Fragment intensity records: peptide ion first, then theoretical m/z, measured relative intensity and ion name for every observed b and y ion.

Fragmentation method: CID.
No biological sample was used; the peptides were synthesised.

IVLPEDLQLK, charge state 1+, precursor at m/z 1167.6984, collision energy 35
(388.255 | 3.0) <y3>
(501.340 | 22.0) <y4>
(552.339 | 2.0) <b5>
(616.366 | 15.0) <y5>
(667.366 | 8.0) <b6>
(745.409 | 2.0) <y6>
(780.450 | 7.0) <b7>
(842.462 | 100.0) <y7>
(908.509 | 35.0) <b8>
(955.546 | 43.0) <y8>
(1021.593 | 28.0) <b9>
(1054.614 | 2.0) <y9>

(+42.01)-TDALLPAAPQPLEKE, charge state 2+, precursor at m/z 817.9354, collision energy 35
(259.092 | 3.0) <b2>
(276.155 | 17.0) <y2>
(330.130 | 25.0) <b3>
(405.198 | 3.0) <y3>
(443.214 | 53.0) <b4>
(518.282 | 1.0) <y4>
(540.290 | 4.0) <y10²⁺>
(556.298 | 52.0) <b5>
(596.832 | 8.0) <y11²⁺>
(615.335 | 65.0) <y5>
(653.350 | 5.0) <b6>
(688.893 | 2.0) <y13²⁺>
(724.388 | 10.0) <b7>
(744.409 | 9.0) <b14²⁺>
(746.406 | 6.0) <y14²⁺>
(795.425 | 47.0) <b8>
(840.446 | 29.0) <y7>
(911.483 | 16.0) <y8>
(982.520 | 1.0) <y9>
(1020.536 | 13.0) <b10>
(1079.573 | 100.0) <y10>
(1192.657 | 11.0) <y11>
(1230.673 | 3.0) <b12>
(1359.715 | 19.0) <b13>

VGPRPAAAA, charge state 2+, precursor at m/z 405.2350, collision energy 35
(157.097 | 2.0) <b2>
(161.092 | 11.0) <y2>
(232.129 | 1.0) <y3>
(325.193 | 4.0) <b7²⁺>
(327.190 | 31.0) <y7²⁺>
(355.701 | 3.0) <y8²⁺>
(360.711 | 100.0) <b8²⁺>
(400.219 | 4.0) <y5>
(410.251 | 2.0) <b4>
(578.341 | 3.0) <b6>
(649.378 | 29.0) <b7>
(653.373 | 7.0) <y7>
(710.394 | 3.0) <y8>
(720.415 | 11.0) <b8>

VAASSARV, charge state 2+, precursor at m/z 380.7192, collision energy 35
(118.086 | 6.7) <y1>
(171.113 | 36.7) <b2>
(242.150 | 53.3) <b3>
(260.148 | 16.7) <y5²⁺>
(274.187 | 10.0) <y2>
(295.666 | 26.7) <y6²⁺>
(322.180 | 63.3) <b7²⁺>
(329.182 | 6.7) <b4>
(331.185 | 13.3) <y7²⁺>
(345.224 | 100.0) <y3>
(416.214 | 43.3) <b5>
(432.257 | 3.3) <y4>
(487.251 | 6.7) <b6>
(519.289 | 33.3) <y5>
(590.326 | 73.3) <y6>
(643.352 | 36.7) <b7>
(661.363 | 6.7) <y7>

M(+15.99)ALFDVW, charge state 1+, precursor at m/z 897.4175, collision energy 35
(332.164 | 7.0) <b3>
(479.232 | 7.0) <b4>
(566.261 | 5.0) <y4>
(594.259 | 12.0) <b5>
(679.345 | 4.0) <y5>
(693.328 | 100.0) <b6>

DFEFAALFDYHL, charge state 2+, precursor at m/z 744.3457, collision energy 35
(269.161 | 5.0) <y2>
(432.224 | 10.0) <y3>
(439.724 | 2.0) <y7²⁺>
(475.243 | 1.0) <y8²⁺>
(539.214 | 3.0) <b4>
(547.251 | 59.0) <y4>
(548.777 | 17.0) <y9²⁺>
(610.251 | 34.0) <b5>
(613.298 | 47.0) <y10²⁺>
(678.798 | 100.0) <b11²⁺>
(681.288 | 42.0) <b6>
(686.832 | 7.0) <y11²⁺>
(694.320 | 99.0) <y5>
(794.372 | 53.0) <b7>
(807.404 | 46.0) <y6>
(878.441 | 42.0) <y7>
(941.440 | 53.0) <b8>
(949.478 | 11.0) <y8>
(1056.467 | 9.0) <b9>
(1096.546 | 1.0) <y9>
(1219.531 | 7.0) <b10>
(1225.589 | 2.0) <y10>
(1356.589 | 2.0) <b11>

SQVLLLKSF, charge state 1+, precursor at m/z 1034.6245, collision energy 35
(315.166 | 3.0) <b3>
(381.213 | 5.0) <y3>
(428.250 | 9.0) <b4>
(494.297 | 7.0) <y4>
(541.334 | 29.0) <b5>
(607.381 | 5.0) <y5>
(654.419 | 42.0) <b6>
(720.465 | 4.0) <y6>
(782.513 | 6.0) <b7>
(819.534 | 3.0) <y7>
(869.545 | 100.0) <b8>

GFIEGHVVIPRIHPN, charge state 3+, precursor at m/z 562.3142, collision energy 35
(205.097 | 8.0) <b2>
(230.114 | 32.0) <y2>
(318.181 | 7.0) <b3>
(367.172 | 3.0) <y3>
(423.751 | 5.0) <y7²⁺>
(447.224 | 5.0) <b4>
(473.285 | 5.0) <y8²⁺>
(476.766 | 3.0) <b9²⁺>
(480.257 | 1.0) <y4>
(504.245 | 8.0) <b5>
(522.819 | 8.0) <y9²⁺>
(591.349 | 10.0) <y10²⁺>
(603.343 | 3.0) <b11²⁺>
(619.859 | 39.0) <y11²⁺>
(636.358 | 2.0) <y5>
(641.304 | 4.0) <b6>
(659.885 | 2.0) <b12²⁺>
(684.381 | 58.0) <y12²⁺>
(728.415 | 100.0) <b13²⁺>
(733.410 | 15.0) <y6>
(740.373 | 4.0) <b7>
(740.923 | 45.0) <y13²⁺>
(776.941 | 4.0) <b14²⁺>
(814.457 | 2.0) <y14²⁺>
(839.441 | 6.0) <b8>
(846.494 | 5.0) <y7>
(945.563 | 10.0) <y8>
(952.525 | 6.0) <b9>
(1044.631 | 3.0) <y9>

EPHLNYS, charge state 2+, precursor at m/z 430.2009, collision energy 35
(227.103 | 4.0) <b2>
(239.126 | 1.0) <b4²⁺>
(269.113 | 100.0) <y2>
(317.153 | 1.0) <y5²⁺>
(364.162 | 30.0) <b3>
(365.680 | 9.0) <y6²⁺>
(377.680 | 96.0) <b6²⁺>
(383.156 | 7.0) <y3>
(477.246 | 8.0) <b4>
(496.240 | 2.0) <y4>
(591.289 | 35.0) <b5>
(633.299 | 8.0) <y5>
(754.352 | 100.0) <b6>

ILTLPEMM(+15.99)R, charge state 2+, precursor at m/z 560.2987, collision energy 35
(227.175 | 14.5) <b2>
(328.223 | 14.5) <b3>
(340.149 | 7.2) <y5²⁺>
(396.691 | 2.9) <y6²⁺>
(441.307 | 18.8) <b4>
(447.215 | 17.4) <y7²⁺>
(503.757 | 4.3) <y8²⁺>
(538.360 | 7.2) <b5>
(582.237 | 1.4) <y4>
(679.290 | 100.0) <y5>
(792.374 | 14.5) <y6>
(893.422 | 56.5) <y7>

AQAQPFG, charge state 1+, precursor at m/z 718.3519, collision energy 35
(223.108 | 3.0) <y2>
(271.140 | 18.0) <b3>
(320.160 | 51.0) <y3>
(399.199 | 100.0) <b4>
(448.219 | 11.0) <y4>
(496.251 | 6.0) <b5>
(519.256 | 16.0) <y5>
(643.320 | 39.0) <b6>

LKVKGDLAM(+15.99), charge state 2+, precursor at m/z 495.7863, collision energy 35
(166.053 | 29.0) <y1>
(237.090 | 12.0) <y2>
(242.186 | 26.0) <b2>
(341.255 | 12.0) <b3>
(350.174 | 7.0) <y3>
(413.263 | 10.0) <b8²⁺>
(439.244 | 21.0) <y8²⁺>
(465.201 | 3.0) <y4>
(469.350 | 17.0) <b4>
(522.223 | 12.0) <y5>
(526.371 | 2.0) <b5>
(641.398 | 11.0) <b6>
(650.318 | 21.0) <y6>
(749.386 | 100.0) <y7>
(754.482 | 15.0) <b7>
(825.519 | 64.0) <b8>
(877.481 | 2.0) <y8>

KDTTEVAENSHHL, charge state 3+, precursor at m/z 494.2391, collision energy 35
(244.129 | 2.8) <b2>
(247.130 | 2.8) <y4²⁺>
(269.161 | 11.1) <y2>
(304.151 | 11.1) <y5²⁺>
(337.671 | 4.2) <b6²⁺>
(368.672 | 9.7) <y6²⁺>
(373.190 | 4.2) <b7²⁺>
(404.191 | 29.2) <y7²⁺>
(406.220 | 8.3) <y3>
(437.711 | 1.4) <b8²⁺>
(446.225 | 2.8) <b4>
(453.725 | 13.9) <y8²⁺>
(518.246 | 2.8) <y9²⁺>
(538.249 | 2.8) <b10²⁺>
(568.770 | 6.9) <y10²⁺>
(575.267 | 27.8) <b5>
(606.778 | 1.4) <b11²⁺>
(607.295 | 40.3) <y5>
(619.294 | 23.6) <y11²⁺>
(674.336 | 34.7) <b6>
(675.308 | 37.5) <b12²⁺>
(676.807 | 100.0) <y12²⁺>
(736.337 | 29.2) <y6>
(745.373 | 18.1) <b7>
(807.374 | 25.0) <y7>
(874.415 | 6.9) <b8>
(906.443 | 2.8) <y8>

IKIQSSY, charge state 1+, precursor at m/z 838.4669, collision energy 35
(242.186 | 11.0) <b2>
(269.113 | 6.0) <y2>
(355.270 | 13.0) <b3>
(356.145 | 8.0) <y3>
(483.329 | 24.0) <b4>
(484.204 | 34.0) <y4>
(570.361 | 31.0) <b5>
(597.288 | 43.0) <y5>
(657.393 | 100.0) <b6>
(725.383 | 22.0) <y6>